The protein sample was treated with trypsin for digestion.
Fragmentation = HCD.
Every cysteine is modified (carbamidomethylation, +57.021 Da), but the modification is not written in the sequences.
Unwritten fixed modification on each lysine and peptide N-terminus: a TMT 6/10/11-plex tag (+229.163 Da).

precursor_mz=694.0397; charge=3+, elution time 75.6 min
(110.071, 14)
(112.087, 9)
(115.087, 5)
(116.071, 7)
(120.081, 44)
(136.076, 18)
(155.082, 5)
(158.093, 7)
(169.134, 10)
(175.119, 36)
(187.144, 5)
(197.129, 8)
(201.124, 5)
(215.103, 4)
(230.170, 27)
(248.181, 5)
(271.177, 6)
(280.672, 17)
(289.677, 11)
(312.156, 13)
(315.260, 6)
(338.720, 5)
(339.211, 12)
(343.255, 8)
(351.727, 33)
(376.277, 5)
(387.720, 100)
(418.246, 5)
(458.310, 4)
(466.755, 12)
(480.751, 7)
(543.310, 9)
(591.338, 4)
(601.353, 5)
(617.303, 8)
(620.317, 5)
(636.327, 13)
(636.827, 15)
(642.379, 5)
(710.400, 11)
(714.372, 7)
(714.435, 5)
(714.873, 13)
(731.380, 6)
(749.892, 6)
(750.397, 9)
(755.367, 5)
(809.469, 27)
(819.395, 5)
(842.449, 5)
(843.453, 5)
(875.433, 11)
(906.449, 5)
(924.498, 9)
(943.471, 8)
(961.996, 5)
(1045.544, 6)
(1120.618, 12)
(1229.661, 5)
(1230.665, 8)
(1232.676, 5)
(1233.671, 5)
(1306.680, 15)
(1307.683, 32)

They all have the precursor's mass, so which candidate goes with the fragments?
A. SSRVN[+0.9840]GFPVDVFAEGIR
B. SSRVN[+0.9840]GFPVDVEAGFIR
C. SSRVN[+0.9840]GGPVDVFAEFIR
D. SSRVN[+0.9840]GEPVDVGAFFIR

SSRVN[+0.9840]GEPVDVGAFFIR (D). Matches (b and y ions) = 4 for A, 4 for B, 4 for C and 12 for D.

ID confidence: confident
Interpreted peaks: 175.119 is y1 +R | 710.400 is y6 | 809.469 is y7 +V | 924.498 is y8 +D | 1120.618 is y10 +PV | 1306.680 is y12 +GE | 280.672 is b3(2+) +SSR | 387.720 is b5(2+) +VN[+0.9840] | 480.751 is b7(2+) +GE | 636.327 is b10(2+) +PVD | 714.372 is b12(2+) +VG | 749.892 is b13(2+) +A | 158.093 is y1-NH3 | 271.177 is y2-NH3 | 418.246 is y3-NH3 | 543.310 is b3-NH3 | 642.379 is b4-NH3 | 943.471 is b7-NH3 | 169.134 is int PV-CO | 197.129 is int PV | 215.103 is int VN[+0.9840] | 312.156 is int PVD | 112.087 is immonium R-NH3 | 120.081 is immonium F | 230.170 is whole tag | 636.827 is b10(2+) M+1 | 750.397 is b13(2+) M+1